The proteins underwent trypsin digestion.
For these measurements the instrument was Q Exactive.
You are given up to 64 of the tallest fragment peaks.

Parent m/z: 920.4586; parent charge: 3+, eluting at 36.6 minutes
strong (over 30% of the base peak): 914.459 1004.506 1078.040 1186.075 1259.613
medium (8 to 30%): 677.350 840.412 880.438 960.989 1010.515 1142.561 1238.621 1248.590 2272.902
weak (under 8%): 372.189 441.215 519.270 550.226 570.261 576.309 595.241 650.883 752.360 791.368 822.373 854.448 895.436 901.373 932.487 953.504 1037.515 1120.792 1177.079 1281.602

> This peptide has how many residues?
26 residues long.

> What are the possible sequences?
QIFSEFSGGTRPVDEVGLYTGTGDVK (0.99)

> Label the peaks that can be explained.
519.270 y5, 576.309 y6, 677.350 y7, 840.412 y8, 953.504 y9, 1010.515 y10, 1238.621 y12, 932.487 y18 2+, 960.989 y19 2+, 1004.506 y20 2+, 1078.040 y21 2+, 1142.561 y22 2+, 1186.075 y23 2+, 1259.613 y24 2+, 752.360 b6, 1177.079 y23-H2O 2+, 372.189 b3-NH3, 822.373 b7-NH3, 895.436 b17-NH3 2+, 1248.590 b24-H2O 2+, 914.459 precursor-H2O 3+

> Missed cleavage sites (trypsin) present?
Missed cleavages: none.

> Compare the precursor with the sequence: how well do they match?
theoretical_mz=920.4556; error=+3.3 ppm.

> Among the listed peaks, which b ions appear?
b6.

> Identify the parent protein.
2-oxoglutarate dehydrogenase, mitochondrial (AT9943_LOCUS23167, A0A7G2FPY4), residues 316 to 341 (not unique: other genes encoding it, 4).